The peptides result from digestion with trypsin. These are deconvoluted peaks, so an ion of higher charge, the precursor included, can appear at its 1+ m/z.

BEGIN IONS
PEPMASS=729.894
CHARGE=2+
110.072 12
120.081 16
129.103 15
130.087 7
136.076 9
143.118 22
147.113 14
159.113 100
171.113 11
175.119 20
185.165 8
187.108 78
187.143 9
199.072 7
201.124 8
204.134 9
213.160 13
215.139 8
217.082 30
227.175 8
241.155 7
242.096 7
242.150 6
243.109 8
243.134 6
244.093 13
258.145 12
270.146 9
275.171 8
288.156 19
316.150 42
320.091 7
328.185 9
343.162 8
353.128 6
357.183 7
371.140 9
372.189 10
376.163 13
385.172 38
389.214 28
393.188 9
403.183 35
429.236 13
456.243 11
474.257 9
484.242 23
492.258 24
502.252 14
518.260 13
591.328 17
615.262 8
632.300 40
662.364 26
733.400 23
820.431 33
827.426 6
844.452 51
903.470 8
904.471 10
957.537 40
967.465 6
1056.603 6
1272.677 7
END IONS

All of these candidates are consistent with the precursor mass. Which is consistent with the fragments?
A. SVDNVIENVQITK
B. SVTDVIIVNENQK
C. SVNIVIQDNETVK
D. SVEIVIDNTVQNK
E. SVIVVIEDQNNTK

B, i.e. SVTDVIIVNENQK.

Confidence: very strong
Explained peaks:
  147.113 y1
  275.171 y2
  389.214 y3
  518.260 y4
  632.300 y5
  844.452 y7
  957.537 y8
  1056.603 y9
  1272.677 y11
  187.108 b2
  288.156 b3
  403.183 b4
  502.252 b5
  129.103 y1-H2O
  130.087 y1-NH3
  258.145 y2-NH3
  372.189 y3-NH3
  357.183 y6-H2O²⁺
  827.426 y7-NH3
  270.146 b3-H2O
  385.172 b4-H2O
  484.242 b5-H2O
  159.113 a2
  474.257 a5
  185.165 int. VI-CO
  199.072 int. TD-H2O
  201.124 int. VT
  213.160 int. VI
  217.082 int. TD
  227.175 int. II
  243.109 int. NQ
  244.093 int. NE
  316.150 int. VTD
  328.185 int. DVI
  343.162 int. VNE
  429.236 int. TDVI
  456.243 int. IVNE